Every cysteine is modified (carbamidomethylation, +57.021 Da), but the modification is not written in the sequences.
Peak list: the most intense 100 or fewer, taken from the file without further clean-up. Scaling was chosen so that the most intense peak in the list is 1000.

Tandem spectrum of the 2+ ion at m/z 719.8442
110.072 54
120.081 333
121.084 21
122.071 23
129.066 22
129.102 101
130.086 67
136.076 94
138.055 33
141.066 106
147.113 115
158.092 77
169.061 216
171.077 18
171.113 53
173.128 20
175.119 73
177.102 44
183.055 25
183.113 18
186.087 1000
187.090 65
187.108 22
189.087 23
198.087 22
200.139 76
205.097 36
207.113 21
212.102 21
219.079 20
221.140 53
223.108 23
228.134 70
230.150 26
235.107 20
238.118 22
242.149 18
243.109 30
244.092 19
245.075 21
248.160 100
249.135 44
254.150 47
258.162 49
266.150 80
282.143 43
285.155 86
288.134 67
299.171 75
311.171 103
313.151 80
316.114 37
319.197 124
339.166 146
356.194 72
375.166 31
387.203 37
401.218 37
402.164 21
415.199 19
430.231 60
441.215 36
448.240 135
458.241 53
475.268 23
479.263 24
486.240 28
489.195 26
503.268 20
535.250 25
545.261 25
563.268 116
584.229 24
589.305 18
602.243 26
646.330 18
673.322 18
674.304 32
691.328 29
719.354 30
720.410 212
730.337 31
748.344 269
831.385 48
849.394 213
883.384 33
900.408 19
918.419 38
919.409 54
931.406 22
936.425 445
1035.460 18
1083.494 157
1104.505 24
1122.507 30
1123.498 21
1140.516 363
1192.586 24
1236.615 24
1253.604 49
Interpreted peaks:
immonium F: 120.081
immonium F isotope: 121.084
y1-H2O: 129.102
y1-NH3: 130.086
y1: 147.113
a2: 158.092
b2-NH3: 169.061
int(ST-H2O): 171.077
int(LG): 171.113
int(GF-CO): 177.102
b2: 186.087
b2 isotope: 187.090
int(ST): 189.087
int(NL-CO): 200.139
int(GF): 205.097
int(FS-CO): 207.113
int(NL): 228.134
y2-H2O: 230.150
int(FS): 235.107
int(QD): 244.092
int(DE): 245.075
y2: 248.160
b3-NH3: 282.143
int(NLG): 285.155
b3: 299.171
int(DEA): 316.114
y3: 319.197
b4-NH3: 339.166
b4: 356.194
int(TGQD): 402.164
y4-H2O: 430.231
y4: 448.240
b5-NH3: 486.240
y5-H2O: 545.261
y5: 563.268
y7-H2O: 730.337
y7: 748.344
y8-H2O: 831.385
y8: 849.394
y9-H2O: 918.419
y9-NH3: 919.409
y9: 936.425
y10: 1083.494
y11-H2O: 1122.507
y11: 1140.516
y12: 1253.604
Leading candidate: ANLGFSTGQDEATK
Confidence: 0.99
PTMs: none
Chemical formula: C60H95N17O24
Intensity explained: 71%
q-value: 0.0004
Measured neutral mass: 1437.674 Da
Order not shown by the fragments: A1-N2, G8-Q9

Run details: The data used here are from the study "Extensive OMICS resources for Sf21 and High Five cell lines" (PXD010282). Species in the dataset: Spodoptera frugiperda and Trichoplusia ni. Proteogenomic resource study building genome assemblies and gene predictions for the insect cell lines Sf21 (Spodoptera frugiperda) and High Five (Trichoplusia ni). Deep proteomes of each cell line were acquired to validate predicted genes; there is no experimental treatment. Experimental condition: strain: Sf21; material: cells; extract: tryptic peptides, high pH reversed-phase prefractionated; method: MaxQuant Andromeda peak list, HCD FTMS. Proteins were proteolysed with trypsin. Multiply charged fragments may be listed at their singly charged m/z, since the data were charge-deconvoluted.